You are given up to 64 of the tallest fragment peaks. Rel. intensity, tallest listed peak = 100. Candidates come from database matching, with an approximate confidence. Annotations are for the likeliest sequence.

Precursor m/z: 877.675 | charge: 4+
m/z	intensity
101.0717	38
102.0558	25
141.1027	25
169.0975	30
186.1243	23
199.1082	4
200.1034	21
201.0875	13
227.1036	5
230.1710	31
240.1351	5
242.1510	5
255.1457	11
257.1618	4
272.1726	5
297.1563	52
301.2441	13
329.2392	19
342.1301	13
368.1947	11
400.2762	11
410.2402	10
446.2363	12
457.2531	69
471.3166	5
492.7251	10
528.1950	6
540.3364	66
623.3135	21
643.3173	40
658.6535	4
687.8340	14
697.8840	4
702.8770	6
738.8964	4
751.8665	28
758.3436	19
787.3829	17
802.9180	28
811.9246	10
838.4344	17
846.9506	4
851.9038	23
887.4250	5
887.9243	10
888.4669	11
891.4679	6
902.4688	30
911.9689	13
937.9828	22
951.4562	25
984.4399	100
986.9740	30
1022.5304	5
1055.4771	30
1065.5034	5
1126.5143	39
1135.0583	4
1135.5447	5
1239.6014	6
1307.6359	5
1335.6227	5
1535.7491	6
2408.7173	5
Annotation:
272.1726: y2 +PR
457.2531: y5 +AGG
643.3173: y7 +AD
758.3436: y8 +D
984.4399: y10 +PE
492.7251: y10^2
1055.4771: y11 +A
1126.5143: y12 +A
1239.6014: y13 +L
1535.7491: y16 +PAQ
329.2392: b1 +[TMT6plex]-V
400.2762: b2 +A
471.3166: b3 +A
891.4679: b6 +S[Phospho]PR
446.2363: b6^2
623.3135: b10^2
687.8340: b11^2 +E
751.8665: b12^2 +Q
787.3829: b13^2 +A
851.9038: b14^2 +E
887.4250: b15^2 +A
951.4562: b16^2 +Q
986.9740: b17^2 +A
255.1457: y2-NH3
540.3364: b4-H3PO4
702.8770: b12-H3PO4^2
802.9180: b14-H3PO4^2
838.4344: b15-H3PO4^2
902.4688: b16-H3PO4^2
937.9828: b17-H3PO4^2
301.2441: a1
141.1027: int(AP-CO)
169.0975: int(AP)
199.1082: int(PE-CO)
200.1034: int(QA)
201.0875: int(AE)
227.1036: int(PE)
240.1351: int(APA)
242.1510: int(QL)
297.1563: int(QAP)
342.1301: int(PED)
368.1947: int(AQAP)
410.2402: int(PAQL)
528.1950: int(PEDAD)
101.0717: imm Q
102.0558: imm E
230.1710: tag ion
887.9243: b15^2 M+1
First choice: [TMT6plex]-VAAS[Phospho]PRPGAEEQAEAQAPAQLAAPEDADAGGPR
ID confidence: 99%
Share of listed intensity explained: 90%
Cleavages seen: 20 of 32
Protein: General transcription factor 3C polypeptide 1 (Gtf3c1, Q8K284)
Protein's organism: Mus musculus
Order not fixed by the main ion series: S4-R6, P7-E10, P18-Q20, P24-E25, A27-D28, A29-G31, P32-R33

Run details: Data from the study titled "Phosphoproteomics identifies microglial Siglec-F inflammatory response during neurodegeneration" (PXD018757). The sample was sourced from Mus musculus. Sample conditions: method: TMT labelled, phosphopeptide enrichment, LC-MS/MS. The protein sample was treated with trypsin for digestion. Precursor fragmentation: HCD.